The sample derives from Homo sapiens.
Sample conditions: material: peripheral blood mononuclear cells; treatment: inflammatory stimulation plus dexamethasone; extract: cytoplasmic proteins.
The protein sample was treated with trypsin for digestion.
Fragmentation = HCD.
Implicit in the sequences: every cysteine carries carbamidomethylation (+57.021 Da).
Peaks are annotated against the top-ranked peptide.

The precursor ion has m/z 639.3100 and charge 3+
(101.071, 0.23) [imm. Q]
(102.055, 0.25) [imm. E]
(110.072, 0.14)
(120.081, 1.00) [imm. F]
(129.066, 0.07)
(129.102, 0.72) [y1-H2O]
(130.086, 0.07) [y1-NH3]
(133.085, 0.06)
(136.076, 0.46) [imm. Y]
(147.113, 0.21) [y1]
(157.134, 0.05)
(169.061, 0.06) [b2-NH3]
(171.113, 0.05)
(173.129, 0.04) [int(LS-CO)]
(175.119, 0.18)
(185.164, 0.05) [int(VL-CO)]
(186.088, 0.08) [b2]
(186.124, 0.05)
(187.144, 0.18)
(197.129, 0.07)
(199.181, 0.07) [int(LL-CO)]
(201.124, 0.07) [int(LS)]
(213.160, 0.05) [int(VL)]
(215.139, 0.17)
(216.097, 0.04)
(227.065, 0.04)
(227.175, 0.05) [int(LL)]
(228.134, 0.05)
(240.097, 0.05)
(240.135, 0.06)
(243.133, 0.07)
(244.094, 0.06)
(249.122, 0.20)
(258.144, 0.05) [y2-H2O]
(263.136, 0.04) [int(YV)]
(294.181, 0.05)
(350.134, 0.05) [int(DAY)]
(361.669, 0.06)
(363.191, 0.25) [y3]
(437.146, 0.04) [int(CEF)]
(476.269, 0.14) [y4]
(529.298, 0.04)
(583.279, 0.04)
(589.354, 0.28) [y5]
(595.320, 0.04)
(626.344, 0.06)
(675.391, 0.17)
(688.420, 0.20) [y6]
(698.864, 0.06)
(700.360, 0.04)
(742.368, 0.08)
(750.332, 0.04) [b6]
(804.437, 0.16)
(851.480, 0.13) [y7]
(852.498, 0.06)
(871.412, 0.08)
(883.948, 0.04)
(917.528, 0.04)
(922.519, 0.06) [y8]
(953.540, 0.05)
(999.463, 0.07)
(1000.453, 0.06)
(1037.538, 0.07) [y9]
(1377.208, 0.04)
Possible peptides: {"GQKCEFQ[Deamidated]DAYVLLSEK": "70%", "GQKCEFQDAYVLLSEK isolated at M+1": "25%"}
The 1 Da shift has two readings: isotope or deamidation.
Organism: Homo sapiens; Neutral mass: 1914.908 Da